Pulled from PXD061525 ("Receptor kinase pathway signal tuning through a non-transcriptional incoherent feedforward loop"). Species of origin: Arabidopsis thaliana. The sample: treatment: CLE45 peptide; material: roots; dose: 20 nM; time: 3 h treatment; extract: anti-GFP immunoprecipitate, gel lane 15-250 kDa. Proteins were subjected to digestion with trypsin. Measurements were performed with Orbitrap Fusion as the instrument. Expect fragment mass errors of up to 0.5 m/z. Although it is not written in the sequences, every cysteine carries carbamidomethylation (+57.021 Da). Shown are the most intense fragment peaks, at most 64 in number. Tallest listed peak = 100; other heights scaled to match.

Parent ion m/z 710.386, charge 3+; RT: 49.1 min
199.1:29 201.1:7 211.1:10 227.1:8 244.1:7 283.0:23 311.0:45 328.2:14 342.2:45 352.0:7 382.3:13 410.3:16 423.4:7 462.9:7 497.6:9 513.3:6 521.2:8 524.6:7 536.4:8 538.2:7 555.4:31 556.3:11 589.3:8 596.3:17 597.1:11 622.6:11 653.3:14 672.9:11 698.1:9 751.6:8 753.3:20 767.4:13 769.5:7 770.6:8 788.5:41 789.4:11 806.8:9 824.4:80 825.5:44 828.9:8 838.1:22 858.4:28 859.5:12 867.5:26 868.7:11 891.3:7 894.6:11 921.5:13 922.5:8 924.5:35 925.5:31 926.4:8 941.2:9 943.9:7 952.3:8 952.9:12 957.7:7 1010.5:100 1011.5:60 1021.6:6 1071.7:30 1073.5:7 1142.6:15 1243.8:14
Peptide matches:
1. LLDIVACTTAFGPSKPPVSR (confidence 0.99)
Molecular formula: C95H157N25O28S
Calculated monoisotopic mass: 2128.1351 Da
Cleavages seen: 10 of 19
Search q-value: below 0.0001
Order taken from the database: V5-T8, S14-K15, P16-R20
Interpreted peaks:
555.4 → y5
770.6 → y7
867.5 → y8
924.5 → y9
462.9 → y9++
1071.7 → y10
1142.6 → y11
1243.8 → y12
622.6 → y12++
838.1 → y16++
894.6 → y17++
952.3 → y18++
227.1 → b2
342.2 → b3
244.1 → y2-H2O
828.9 → y16-H2O++
767.4 → b7-H2O
199.1 → a2
536.4 → y10++ or b5-H2O
672.9 → y13++ or y19+++
753.3 → y14++ or y7-NH3
556.3 → y5 isotope
868.7 → y8 isotope